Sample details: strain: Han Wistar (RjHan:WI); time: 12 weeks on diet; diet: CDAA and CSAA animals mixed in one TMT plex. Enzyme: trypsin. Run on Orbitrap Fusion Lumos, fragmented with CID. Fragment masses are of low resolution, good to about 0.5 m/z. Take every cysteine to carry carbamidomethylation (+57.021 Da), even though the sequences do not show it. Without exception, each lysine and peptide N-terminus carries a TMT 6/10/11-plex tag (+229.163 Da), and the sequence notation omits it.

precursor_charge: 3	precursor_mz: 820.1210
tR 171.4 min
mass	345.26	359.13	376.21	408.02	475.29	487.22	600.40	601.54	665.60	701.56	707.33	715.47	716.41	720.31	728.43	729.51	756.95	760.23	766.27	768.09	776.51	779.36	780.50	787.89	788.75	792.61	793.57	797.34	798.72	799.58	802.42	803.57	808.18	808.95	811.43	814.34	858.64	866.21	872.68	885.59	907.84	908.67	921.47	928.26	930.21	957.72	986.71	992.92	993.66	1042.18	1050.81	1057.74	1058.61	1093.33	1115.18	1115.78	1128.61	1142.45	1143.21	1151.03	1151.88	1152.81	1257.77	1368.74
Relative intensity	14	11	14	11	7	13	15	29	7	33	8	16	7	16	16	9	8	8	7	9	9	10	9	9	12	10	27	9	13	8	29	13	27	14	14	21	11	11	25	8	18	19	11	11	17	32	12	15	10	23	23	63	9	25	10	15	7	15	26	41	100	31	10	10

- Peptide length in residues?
  Its length is 18 residues.

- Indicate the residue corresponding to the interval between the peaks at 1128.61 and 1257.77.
  The spacing of 129.16 matches glutamate (E), whose residue mass is 129.04.

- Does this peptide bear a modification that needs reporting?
  Modifications to report: none.

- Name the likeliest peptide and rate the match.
  EQIQSLEAEKEAVAEAVR
Certainty: almost certain
Runners-up: none close

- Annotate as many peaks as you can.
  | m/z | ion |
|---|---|
| 345.26 | y3 |
| 715.47 | y7 |
| 601.54 | y9++ |
| 701.56 | y11++ |
| 766.27 | y12++ |
| 866.21 | y14++ |
| 930.21 | y15++ |
| 986.71 | y16++ |
| 1050.81 | y17++ |
| 359.13 | b1 |
| 487.22 | b2 |
| 600.40 | b3 |
| 728.43 | b4 |
| 1128.61 | b8 |
| 1257.77 | b9 |
| 808.18 | b10++ |
| 872.68 | b11++ |
| 957.72 | b13++ |
| 1093.33 | b16++ |
| 756.95 | y12-H2O++ |
| 1057.74 | b15++ or b7 |
| 814.34 | p-H2O+++ |
| 716.41 | y7 M+1 |
| 729.51 | b4 M+1 |

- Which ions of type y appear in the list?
  y3, y7, y9, y11, y12, y14, y15, y16 and y17.